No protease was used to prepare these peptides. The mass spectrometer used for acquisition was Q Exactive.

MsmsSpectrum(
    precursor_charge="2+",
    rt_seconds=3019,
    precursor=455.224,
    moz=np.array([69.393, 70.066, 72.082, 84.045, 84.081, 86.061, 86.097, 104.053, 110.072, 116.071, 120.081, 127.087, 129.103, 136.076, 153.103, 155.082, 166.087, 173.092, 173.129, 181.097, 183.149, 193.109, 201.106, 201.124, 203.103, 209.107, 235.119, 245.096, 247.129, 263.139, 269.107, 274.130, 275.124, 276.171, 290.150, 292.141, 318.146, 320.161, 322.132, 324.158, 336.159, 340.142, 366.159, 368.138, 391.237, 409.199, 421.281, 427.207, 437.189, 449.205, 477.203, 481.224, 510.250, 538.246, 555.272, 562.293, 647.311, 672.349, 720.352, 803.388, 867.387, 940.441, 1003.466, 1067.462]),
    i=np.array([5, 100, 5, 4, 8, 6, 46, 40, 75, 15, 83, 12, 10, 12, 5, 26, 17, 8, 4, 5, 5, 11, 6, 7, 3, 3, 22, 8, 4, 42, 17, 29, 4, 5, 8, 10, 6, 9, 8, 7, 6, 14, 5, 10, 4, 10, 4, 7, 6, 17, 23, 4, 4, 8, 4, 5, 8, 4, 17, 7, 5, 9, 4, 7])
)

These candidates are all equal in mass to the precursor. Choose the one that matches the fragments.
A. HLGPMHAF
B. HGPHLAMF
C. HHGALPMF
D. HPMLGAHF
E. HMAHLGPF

The answer is HMAHLGPF, option E. Matched b and y ions by option: 1 for A, 2 for B, 2 for C, 3 for D and 8 for E.

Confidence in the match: 99%
Interpreted peaks: 166.087 -> y1, 263.139 -> y2, 320.161 -> y3, 269.107 -> b2, 340.142 -> b3, 477.203 -> b4, 647.311 -> b6, 324.158 -> b6^2+, 322.132 -> b3-18, 449.205 -> a4, 127.087 -> GP-28 internal, 155.082 -> GP internal, 70.066 -> immonium P, 86.097 -> immonium L/I, 104.053 -> immonium M, 110.072 -> immonium H, 120.081 -> immonium F